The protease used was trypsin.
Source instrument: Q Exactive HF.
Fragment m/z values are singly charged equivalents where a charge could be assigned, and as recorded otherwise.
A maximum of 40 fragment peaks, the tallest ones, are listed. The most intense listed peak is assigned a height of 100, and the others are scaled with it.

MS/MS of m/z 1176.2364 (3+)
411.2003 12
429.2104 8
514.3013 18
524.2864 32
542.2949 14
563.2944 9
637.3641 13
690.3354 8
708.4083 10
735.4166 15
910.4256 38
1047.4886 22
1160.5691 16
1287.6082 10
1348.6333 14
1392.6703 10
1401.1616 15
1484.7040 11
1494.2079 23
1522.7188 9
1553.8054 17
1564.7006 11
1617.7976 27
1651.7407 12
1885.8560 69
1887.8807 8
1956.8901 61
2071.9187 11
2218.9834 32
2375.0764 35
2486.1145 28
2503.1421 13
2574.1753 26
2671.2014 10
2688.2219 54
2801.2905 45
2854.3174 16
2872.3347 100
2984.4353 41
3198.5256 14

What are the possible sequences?
LGGTGGVIALNAQGVFDAPHSSEGMLHGYLTEDGR
Confidence in the match: 0.99
Alternative assignments: n/a

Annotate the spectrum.
514.3013 a7+, 524.2864 b7-H2O+, 542.2949 b7+, 637.3641 b8-H2O+, 690.3354 y6+, 708.4083 b9-H2O+, 910.4256 y8+, 1047.4886 y9+, 1160.5691 y10+, 1348.6333 y12+, 1401.1616 y26++, 1484.7040 y28-NH3++, 1553.8054 b17-NH3+, 1564.7006 y14+, 1651.7407 y15+, 1885.8560 y17+, 1956.8901 y18+, 2071.9187 y19+, 2218.9834 y20+, 2375.0764 y22+, 2486.1145 y23-NH3+, 2503.1421 y23+, 2574.1753 y24+, 2671.2014 y25-NH3+, 2688.2219 y25+, 2801.2905 y26+, 2854.3174 y27-H2O+, 2872.3347 y27+, 3198.5256 y31+

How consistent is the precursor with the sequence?
m/z calculated: 1176.2388. Resulting error: -2.1 ppm.